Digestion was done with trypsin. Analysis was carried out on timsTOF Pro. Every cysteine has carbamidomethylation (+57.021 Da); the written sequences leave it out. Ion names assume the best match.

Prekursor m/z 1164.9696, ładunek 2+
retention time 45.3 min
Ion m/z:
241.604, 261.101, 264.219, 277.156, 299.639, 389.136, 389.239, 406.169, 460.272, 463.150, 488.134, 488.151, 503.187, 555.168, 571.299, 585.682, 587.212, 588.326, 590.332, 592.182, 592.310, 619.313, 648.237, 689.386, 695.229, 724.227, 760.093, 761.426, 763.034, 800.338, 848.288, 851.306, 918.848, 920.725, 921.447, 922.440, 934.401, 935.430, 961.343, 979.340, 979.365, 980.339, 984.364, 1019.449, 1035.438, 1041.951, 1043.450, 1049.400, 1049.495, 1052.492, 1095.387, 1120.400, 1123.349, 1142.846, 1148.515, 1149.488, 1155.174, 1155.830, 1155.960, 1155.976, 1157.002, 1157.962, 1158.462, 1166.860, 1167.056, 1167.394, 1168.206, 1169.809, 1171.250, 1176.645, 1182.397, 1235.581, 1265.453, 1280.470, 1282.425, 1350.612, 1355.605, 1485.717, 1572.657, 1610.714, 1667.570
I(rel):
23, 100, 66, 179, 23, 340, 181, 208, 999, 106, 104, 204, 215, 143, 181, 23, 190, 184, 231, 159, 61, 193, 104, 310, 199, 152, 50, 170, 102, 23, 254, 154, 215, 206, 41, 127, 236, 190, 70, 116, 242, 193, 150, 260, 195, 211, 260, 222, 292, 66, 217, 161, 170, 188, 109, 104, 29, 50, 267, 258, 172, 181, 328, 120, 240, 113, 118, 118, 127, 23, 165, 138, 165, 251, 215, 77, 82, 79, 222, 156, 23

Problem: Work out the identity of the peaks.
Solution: 389.239 (y3); 460.272 (y4); 463.150 (b4); 503.187 (MQQD internal); 571.299 (y5-NH3); 588.326 (y5); 592.182 (b5); 689.386 (y6); 851.306 (b7); 961.343 (b8-H2O); 979.340 (b8); 1041.951 (y18++); 1049.495 (y9); 1155.976 (p-H2O++); 1235.581 (y11); 1280.470 (b11); 1350.612 (y12)

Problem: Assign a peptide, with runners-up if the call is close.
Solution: DMSEEMQQDSVECATQALEK
Match confidence: very strong

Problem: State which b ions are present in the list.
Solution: b4, b5, b7, b8 and b11.

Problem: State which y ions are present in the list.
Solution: y3, y4, y5, y6, y9, y11, y12 and y18.